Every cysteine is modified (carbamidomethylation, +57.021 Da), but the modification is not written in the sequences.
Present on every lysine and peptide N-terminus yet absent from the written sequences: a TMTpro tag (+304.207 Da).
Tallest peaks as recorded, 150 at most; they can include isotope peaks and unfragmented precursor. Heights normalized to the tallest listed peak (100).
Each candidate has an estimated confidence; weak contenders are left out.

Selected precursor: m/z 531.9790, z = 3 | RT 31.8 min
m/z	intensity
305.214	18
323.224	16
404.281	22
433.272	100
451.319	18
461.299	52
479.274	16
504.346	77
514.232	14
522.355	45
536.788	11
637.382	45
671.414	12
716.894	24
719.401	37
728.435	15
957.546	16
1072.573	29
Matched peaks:
451.319 y1
522.355 y2
637.382 y3
957.546 b7
479.274 b7²⁺
1072.573 b8
536.788 b8²⁺
504.346 y2-H2O
671.414 b4-NH3
728.435 b5-NH3
305.214 tag ion
Best match: RLGGGPDDAK (good)
Modified residues: only the fixed ones
Precursor mass error: +1.3 ppm
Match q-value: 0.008
Source protein: RAC-gamma serine/threonine-protein kinase (AKT3, Q9Y243)
Position in protein: 388-397
Taxon: Homo sapiens
Observed mass: 1592.915 Da

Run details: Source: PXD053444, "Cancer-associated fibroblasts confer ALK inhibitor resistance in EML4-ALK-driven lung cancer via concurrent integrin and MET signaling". The sample was taken from Homo sapiens. Urea lysis, reduction/alkylation, Lys-C digestion, TMTpro 16-plex labelling, pooling, high-pH reversed-phase fractionation into 24 concatenated fractions; nanoLC C18 120-min gradient, Q Exactive HF-X, top-20 DDA. Conditions of this sample: run type: fraction series; extract: whole proteome (no phospho-enrichment); tmt channels: vehicle (DMSO) or ALK inhibitor (AL1), monoculture or coculture with fibroblasts, 4 replicates each; fraction: 14.